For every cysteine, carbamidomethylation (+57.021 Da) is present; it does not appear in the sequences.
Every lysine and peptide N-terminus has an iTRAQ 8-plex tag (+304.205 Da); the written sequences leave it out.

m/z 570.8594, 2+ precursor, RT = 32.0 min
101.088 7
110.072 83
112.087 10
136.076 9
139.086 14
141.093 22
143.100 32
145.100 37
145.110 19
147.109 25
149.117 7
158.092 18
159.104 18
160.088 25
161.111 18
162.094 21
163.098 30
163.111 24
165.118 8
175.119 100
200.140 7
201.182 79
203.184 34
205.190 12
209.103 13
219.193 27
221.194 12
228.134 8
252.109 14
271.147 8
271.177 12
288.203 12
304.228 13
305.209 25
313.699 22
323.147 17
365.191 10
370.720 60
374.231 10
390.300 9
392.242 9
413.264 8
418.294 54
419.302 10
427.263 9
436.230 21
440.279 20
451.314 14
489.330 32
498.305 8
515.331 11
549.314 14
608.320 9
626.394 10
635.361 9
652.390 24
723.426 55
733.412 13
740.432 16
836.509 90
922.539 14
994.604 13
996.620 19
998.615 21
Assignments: y1 +R (175.119), y2 +L (288.203), y4 +NL (515.331), y5 +H (652.390), y6 +A (723.426), b1 +L (418.294), b2 +A (489.330), b3 +H (626.394), b4 +N (740.432), b4++ (370.720), b5++ +L (427.263), y1-NH3 (158.092), y2-NH3 (271.177), y4-NH3 (498.305), y5-NH3 (635.361), a1 (390.300), NL-CO internal (200.140), AH internal (209.103), NL internal (228.134), HN internal (252.109), AHN internal (323.147), HNL internal (365.191), AHNL internal (436.230), imm H (110.072), imm R-NH3 (112.087)
Suggested sequence: LAHNLLR, possible; else ALHNLLR, unlikely
Two adjacent residues could be the other way round.

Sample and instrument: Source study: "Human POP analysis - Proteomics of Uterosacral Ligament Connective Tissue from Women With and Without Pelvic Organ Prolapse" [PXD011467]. Organism of origin: Homo sapiens. Recorded for this sample: material: uterosacral ligament connective tissue. The enzyme used for digestion was trypsin. The instrument in this experiment was Q Exactive.